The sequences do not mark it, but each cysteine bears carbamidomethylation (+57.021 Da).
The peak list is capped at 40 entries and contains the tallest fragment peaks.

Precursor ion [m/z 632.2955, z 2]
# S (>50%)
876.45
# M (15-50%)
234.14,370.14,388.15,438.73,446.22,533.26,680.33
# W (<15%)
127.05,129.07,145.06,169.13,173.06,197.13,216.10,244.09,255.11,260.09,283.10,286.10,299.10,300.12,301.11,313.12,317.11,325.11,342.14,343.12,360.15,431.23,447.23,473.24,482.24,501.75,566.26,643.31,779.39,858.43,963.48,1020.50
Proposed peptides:
1. GDAGSPVFSPDSK | near certain
Chemical formula: C54H82N14O21 | Calculated monoisotopic mass: 1262.5779 Da | Error: -1.1 ppm | Species: Aspergillus oryzae | Measured neutral mass: 1262.576 Da | Stretches of unproven order: G1-D2, P10-D11, S12-K13
Peak identities: 129.07: int AG, 145.06: a2, 169.13: int PV-28, 173.06: b2, 197.13: int PV, 216.10: a3, 234.14: y2, 244.09: b3, 283.10: b4-18, 300.12: int SPD, 301.11: b4, 360.15: a5, 370.14: b5-18, 388.15: b5, 431.23: int SPVF, 438.73: y8^2+, 446.22: y4, 473.24: y9-18^2+, 482.24: y9^2+, 501.75: y10-18^2+, 533.26: y5, 566.26: b7-18, 643.31: int PVFSPD, 680.33: y6, 779.39: y7, 858.43: y8-18, 876.45: y8, 963.48: y9, 1020.50: y10

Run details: The study's record names Lathyrus oleraceus and Aspergillus oryzae RIB40. The sample: material: aqueous extract of colonized pea; time: 7 days; medium: whole yellow pea (solid-state fermentation). enzyme=trypsin. The peptides were measured on Orbitrap Exploris 480.